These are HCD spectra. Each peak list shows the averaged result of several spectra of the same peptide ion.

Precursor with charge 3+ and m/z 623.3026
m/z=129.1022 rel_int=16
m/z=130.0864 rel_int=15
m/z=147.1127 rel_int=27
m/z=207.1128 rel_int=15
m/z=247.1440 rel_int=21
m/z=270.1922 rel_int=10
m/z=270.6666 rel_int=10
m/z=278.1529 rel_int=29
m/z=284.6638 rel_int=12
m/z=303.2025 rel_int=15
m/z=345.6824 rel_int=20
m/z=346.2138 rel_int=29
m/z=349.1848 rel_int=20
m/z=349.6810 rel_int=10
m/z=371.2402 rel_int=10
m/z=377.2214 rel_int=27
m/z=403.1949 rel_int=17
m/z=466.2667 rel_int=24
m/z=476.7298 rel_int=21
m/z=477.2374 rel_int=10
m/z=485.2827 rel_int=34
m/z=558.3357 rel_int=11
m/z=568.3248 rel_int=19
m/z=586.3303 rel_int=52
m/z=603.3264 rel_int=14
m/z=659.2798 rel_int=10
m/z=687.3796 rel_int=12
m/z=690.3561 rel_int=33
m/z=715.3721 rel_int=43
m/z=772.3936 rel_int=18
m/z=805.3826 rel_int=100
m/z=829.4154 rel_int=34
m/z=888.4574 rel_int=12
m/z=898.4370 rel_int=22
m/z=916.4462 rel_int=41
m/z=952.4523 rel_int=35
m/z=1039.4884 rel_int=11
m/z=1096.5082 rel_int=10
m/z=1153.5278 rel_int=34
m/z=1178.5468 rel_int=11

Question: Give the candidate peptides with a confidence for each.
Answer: RITNTEGGSFN(deam)SHYGVK
Certainty: confident, 99%

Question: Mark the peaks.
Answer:
y1 147.1127
y3 303.2025
y4 466.2667
y5 603.3264
y6 690.3561
y6^2 345.6824
y7 805.3826
y7^2 403.1949
y8 952.4523
y8^2 476.7298
y9 1039.4884
y10 1096.5082
y11 1153.5278
b2 270.1922
b3 371.2402
b4 485.2827
b5 586.3303
b6 715.3721
b7 772.3936
b8 829.4154
b9 916.4462
b11 1178.5468
y1-H2O 129.1022
y1-NH3 130.0864
b5-H2O 568.3248
b5-H2O^2 284.6638
b6-H2O^2 349.1848
b6-NH3^2 349.6810
b9-H2O 898.4370
a5 558.3357
a6 687.3796
a9 888.4574
y8^2 isotope 477.2374

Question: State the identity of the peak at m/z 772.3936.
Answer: You are looking at b7 at m/z 772.3936, which corresponds to the first 7 residues (RITNTEG), charge 1+.

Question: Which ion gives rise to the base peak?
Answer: At m/z 805.3826 the ion is y7, which denotes the last 7 residues (NSHYGVK), charge 1+.

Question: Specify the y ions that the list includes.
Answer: y1, y3, y4, y5, y6, y7, y8, y9, y10 and y11.